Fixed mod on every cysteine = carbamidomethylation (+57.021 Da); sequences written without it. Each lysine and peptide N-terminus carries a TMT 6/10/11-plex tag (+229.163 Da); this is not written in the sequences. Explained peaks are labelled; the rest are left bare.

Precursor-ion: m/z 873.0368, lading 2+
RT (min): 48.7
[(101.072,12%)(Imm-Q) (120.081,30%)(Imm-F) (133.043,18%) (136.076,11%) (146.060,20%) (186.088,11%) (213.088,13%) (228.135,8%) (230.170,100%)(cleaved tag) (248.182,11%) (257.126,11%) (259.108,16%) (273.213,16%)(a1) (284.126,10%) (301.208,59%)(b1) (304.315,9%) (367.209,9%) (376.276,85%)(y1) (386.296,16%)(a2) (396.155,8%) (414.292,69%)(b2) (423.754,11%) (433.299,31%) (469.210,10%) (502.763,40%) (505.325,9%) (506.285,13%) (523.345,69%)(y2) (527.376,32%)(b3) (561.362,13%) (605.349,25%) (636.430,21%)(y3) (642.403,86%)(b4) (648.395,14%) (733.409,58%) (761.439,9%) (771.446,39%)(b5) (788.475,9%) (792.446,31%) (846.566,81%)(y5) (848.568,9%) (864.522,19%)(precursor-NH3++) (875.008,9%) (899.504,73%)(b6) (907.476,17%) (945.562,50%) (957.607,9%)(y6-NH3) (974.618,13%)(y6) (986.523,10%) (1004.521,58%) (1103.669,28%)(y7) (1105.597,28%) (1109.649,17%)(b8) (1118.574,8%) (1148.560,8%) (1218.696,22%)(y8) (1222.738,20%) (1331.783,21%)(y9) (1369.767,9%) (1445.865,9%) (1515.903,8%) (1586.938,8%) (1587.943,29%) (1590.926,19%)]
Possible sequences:
  AIIDEQPLIFK | very high, 99%
Mods: only the fixed ones
Chemical formula: C77[13C]8H139N15[15N]2O21
Monoisotopic mass: 1744.0541 Da
Precursor mass error: +2.9 ppm
Matched intensity: 56%
Backbone bonds with an ion: 9 of 10
Neutral mass: 1744.059 Da

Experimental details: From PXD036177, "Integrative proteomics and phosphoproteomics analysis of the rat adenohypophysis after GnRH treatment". Origin (species): Rattus norvegicus. Sample conditions: material: adenohypophysis; multiplexed conditions: negative control and GnRH (gonadorelin) treated. Digestion enzyme: trypsin. Run on Q Exactive HF, fragmented with HCD.